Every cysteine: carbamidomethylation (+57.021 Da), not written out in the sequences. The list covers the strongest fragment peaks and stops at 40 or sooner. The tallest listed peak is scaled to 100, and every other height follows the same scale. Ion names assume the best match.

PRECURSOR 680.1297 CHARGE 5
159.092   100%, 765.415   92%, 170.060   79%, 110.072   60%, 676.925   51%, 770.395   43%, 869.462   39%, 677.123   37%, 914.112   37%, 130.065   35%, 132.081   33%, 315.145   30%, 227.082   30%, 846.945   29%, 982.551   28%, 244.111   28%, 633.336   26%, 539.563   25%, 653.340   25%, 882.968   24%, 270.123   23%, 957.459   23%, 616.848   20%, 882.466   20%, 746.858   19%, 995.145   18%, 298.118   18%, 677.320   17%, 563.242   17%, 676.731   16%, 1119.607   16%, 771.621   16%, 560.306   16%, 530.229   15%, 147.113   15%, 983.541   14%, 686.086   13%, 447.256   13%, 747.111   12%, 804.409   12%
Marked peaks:
- 110.072: immonium H
- 147.113: y1
- 159.092: immonium W
- 244.111: b2
- 315.145: b3
- 447.256: y4
- 560.306: y9^2
- 616.848: y10^2
- 633.336: y5
- 653.340: y17^3
- 765.415: y13^2
- 770.395: y6
- 846.945: y14^2
- 869.462: y7
- 882.466: y15^2
- 882.968: y15^2 isotope
- 914.112: y25^3
- 982.551: y8
- 995.145: y27^3
- 1119.607: y9
Peptide: WGAVNEGGSEHTVDGHAYPAELHLVHWNSVK (secure)
Elemental formula: C152H218N44O46
Calculated mass: 3395.6072 Da
Precursor error: +1.5 ppm
Explained intensity: 57%
Bonds covered: 16 of 30
Source protein: Carbonic anhydrase 5A, mitochondrial (CA5A, P35218)
Organism: Homo sapiens
Neutral mass: 3395.612 Da
Stretches of unproven order: W1-G2, N5-E6, G7-D14, G15-H16, P19-E21, N28-V30

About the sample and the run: Organism(s): Homo sapiens. These are HCD spectra.